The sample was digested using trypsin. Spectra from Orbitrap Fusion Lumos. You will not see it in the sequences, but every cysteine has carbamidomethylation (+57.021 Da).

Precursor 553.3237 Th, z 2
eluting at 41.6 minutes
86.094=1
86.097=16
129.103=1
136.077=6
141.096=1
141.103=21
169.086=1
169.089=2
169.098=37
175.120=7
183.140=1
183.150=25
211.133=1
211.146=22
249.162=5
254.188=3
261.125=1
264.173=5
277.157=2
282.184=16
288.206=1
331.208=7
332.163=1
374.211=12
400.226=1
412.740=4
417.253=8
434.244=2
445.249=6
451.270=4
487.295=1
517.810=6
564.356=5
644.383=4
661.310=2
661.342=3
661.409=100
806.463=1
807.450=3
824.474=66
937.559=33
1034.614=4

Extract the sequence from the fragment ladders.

From precursor m/z 553.3237 and charge 2+, the neutral mass comes to 1104.633 Da.

y series, C-terminal end first, starting from the mass of water plus a proton (19.018):
y1 175.120: +156.102 = R
y2 288.206: +113.086 = L/I
y3 451.270: +163.064 = Y
y4 564.356: +113.086 = L/I
y5 661.409: +97.053 = P
y6 824.474: +163.065 = Y
y7 937.559: +113.085 = L/I
y8 1034.614: +97.055 = P
From the final y ion to the full peptide (MH+): 71.03 = A

We read the b series from the N-terminus, starting from a proton (1.007):
b2 169.098: +168.091 = tentatively A + P, order unknown
b3 282.184: +113.086 = L/I
b4 445.249: +163.065 = Y

Peptide matched to the spectrum: APIYPLYLR, computed mass 1104.633 Da. Telling L from I takes more than these masses.

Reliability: 99%
Fragment matches: [(661.409, "y5+"), (824.474, "y6+"), (169.098, "b2+"), (937.559, "y7+"), (183.150, "PI-CO internal"), (211.146, "PI internal"), (141.103, "a2+"), (86.097, "immonium L/I"), (282.184, "b3+"), (374.211, "PIY internal"), (417.253, "a4+"), (175.120, "y1+"), (331.208, "y5++"), (445.249, "b4+"), (517.810, "y8++"), (136.077, "immonium Y"), (264.173, "b3-H2O+"), (564.356, "y4+"), (249.162, "IY-CO internal"), (644.383, "y5-NH3+"), (451.270, "y3+"), (1034.614, "y8+"), (412.740, "y6++"), (254.188, "a3+"), (807.450, "y6-NH3+"), (277.157, "IY internal"), (434.244, "y3-NH3+"), (487.295, "IYPL internal"), (288.206, "y2+"), (261.125, "YP internal")]